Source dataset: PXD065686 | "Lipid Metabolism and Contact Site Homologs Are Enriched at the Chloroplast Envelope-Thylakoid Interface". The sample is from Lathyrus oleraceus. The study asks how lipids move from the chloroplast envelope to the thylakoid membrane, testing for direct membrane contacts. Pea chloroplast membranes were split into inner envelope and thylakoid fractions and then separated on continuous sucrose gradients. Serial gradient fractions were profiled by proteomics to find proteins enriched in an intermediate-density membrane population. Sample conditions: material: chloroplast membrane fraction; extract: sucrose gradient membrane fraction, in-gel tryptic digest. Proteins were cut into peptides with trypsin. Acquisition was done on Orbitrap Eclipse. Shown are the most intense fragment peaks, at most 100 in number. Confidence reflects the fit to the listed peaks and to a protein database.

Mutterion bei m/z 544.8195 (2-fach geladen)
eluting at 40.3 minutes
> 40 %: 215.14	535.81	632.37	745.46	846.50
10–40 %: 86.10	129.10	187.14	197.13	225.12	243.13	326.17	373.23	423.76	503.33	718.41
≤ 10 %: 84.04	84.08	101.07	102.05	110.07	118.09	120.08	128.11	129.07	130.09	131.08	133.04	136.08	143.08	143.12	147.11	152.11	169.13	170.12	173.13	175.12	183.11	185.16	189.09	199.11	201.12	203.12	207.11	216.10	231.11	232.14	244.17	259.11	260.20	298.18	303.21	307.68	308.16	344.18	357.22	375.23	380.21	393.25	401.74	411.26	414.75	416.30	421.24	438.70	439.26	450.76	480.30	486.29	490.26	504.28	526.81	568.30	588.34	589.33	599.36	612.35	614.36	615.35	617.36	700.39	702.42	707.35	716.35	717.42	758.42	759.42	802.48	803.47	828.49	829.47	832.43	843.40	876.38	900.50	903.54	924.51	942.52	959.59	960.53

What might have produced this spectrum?
EITLESLRK
Certainty: very strong

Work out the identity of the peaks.
- 147.11: y1 +K
- 303.21: y2 +R
- 416.30: y3 +L
- 503.33: y4 +S
- 632.37: y5 +E
- 745.46: y6 +L
- 373.23: y6^2
- 846.50: y7 +T
- 423.76: y7^2
- 959.59: y8 +I
- 480.30: y8^2
- 243.13: b2 +EI
- 344.18: b3 +T
- 129.10: y1-H2O
- 130.09: y1-NH3
- 614.36: y5-H2O
- 615.35: y5-NH3
- 307.68: y5-H2O^2
- 828.49: y7-H2O
- 829.47: y7-NH3
- 414.75: y7-H2O^2
- 225.12: b2-H2O
- 326.17: b3-H2O
- 439.26: b4-H2O
- 568.30: b5-H2O
- 924.51: b8-H2O
- 102.05: a1
- 215.14: a2
- 535.81: precursor-H2O^2
- 173.13: int(SL-CO)
- 183.11: int(SL-H2O)
- 201.12: int(SL)
- 357.22: int(SLR)
- 84.04: immonium E-H2O
- 84.08: immonium K-NH3
- 86.10: immonium L/I